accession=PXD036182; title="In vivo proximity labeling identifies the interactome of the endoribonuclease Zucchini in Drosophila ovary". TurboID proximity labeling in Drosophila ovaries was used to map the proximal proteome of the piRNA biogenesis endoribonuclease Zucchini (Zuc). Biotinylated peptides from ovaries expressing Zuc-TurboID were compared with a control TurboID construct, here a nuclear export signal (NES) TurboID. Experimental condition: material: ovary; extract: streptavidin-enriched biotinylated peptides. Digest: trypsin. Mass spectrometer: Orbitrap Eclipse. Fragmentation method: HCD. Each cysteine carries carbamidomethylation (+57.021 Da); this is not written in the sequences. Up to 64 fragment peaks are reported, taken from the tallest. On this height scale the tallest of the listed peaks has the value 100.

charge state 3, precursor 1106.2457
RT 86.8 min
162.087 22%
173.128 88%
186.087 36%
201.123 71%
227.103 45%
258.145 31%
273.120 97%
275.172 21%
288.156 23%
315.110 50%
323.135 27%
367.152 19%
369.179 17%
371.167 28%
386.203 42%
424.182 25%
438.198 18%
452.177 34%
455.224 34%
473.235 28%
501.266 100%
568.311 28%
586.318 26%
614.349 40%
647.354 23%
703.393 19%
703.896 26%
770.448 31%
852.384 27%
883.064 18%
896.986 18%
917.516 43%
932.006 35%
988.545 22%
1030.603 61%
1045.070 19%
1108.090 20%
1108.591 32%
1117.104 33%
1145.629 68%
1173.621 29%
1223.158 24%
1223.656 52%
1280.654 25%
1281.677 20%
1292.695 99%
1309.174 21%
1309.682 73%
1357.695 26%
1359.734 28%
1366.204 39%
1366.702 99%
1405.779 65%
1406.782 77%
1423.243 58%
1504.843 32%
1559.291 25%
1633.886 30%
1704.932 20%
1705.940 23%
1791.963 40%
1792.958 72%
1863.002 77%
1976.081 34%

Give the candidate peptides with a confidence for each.
SISGQLNGDVNQQIASAEVIFDIFRLPEQK (prob. 99%)

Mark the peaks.
501.266 -> y4 | 1292.695 -> y10 | 1366.702 -> y24 2+ iso1 | 273.120 -> int SGQ | 173.128 -> a2 | 1406.782 -> y11 iso1 | 1863.002 -> y16 | 1792.958 -> y15 iso1 | 201.123 -> b2 | 1145.629 -> y9 | 1405.779 -> y11 | 1030.603 -> y8 | 1223.656 -> y21 2+ iso1 | 227.103 -> int PE | 917.516 -> y7 | 386.203 -> y3-H2O | 614.349 -> y5 | 1791.963 -> y15 | 1366.204 -> y24 2+ | 186.087 -> int GQ | 932.006 -> y16 2+ | 1976.081 -> y17 | 455.224 -> b5-H2O | 1108.591 -> y19-NH3 2+ iso1 | 1504.843 -> y12 | 770.448 -> y6 | 258.145 -> y2-NH3 | 1633.886 -> y13 | 1173.621 -> y20 2+ | 371.167 -> int NQQ | 473.235 -> b5 | 568.311 -> b6-H2O | 586.318 -> b6 | 703.896 -> y11 2+ iso1 | 1357.695 -> y24-NH3 2+ | 1223.158 -> y21 2+ | 1705.940 -> y14 iso1 | 288.156 -> b3 | 988.545 -> y17 2+ | 1309.174 -> y23 2+ | 275.172 -> y2 | 1704.932 -> y14 | 1108.090 -> y19-NH3 2+ | 703.393 -> y11 2+

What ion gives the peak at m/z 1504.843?
The signal at m/z 1504.843 corresponds to y12, namely the last 12 residues (VIFDIFRLPEQK), charge 1+.

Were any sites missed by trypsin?
n = 1; after R25.

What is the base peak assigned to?
The m/z 501.266 peak is y4, meaning the last 4 residues (PEQK), charge 1+.

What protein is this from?
Apolipophorins (apolpp, Q9V496), residues 2212 to 2241.